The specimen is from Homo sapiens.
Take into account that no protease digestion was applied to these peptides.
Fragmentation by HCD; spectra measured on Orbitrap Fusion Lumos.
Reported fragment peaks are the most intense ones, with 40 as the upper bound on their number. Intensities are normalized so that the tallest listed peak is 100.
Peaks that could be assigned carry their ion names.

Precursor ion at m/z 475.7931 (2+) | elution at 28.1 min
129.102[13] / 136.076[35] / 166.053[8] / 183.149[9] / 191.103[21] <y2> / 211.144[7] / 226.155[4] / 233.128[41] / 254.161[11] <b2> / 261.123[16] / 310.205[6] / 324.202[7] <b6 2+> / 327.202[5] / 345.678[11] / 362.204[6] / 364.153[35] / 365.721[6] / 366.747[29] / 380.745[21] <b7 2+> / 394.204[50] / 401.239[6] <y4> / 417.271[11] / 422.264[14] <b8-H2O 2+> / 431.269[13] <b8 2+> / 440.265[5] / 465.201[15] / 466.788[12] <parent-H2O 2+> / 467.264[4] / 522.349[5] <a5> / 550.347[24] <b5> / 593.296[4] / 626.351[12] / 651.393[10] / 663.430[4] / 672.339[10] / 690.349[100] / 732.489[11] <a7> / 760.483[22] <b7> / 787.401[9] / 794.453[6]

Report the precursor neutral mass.
A neutral mass of 949.572 Da follows from (m/z − 1.00728) × 2.

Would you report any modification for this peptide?
No, there is none to report.

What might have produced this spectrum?
RPKPAPLTA
ID confidence: confident, 99%
Competing matches: nothing close

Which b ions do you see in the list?
b2, b5, b6, b7 and b8.

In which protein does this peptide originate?
Dipeptidyl peptidase 1 (CTSC, P53634), residues 214 to 222.

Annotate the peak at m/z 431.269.
You are looking at b8 2+ at m/z 431.269, which corresponds to the first 8 residues (RPKPAPLT), charge 2+.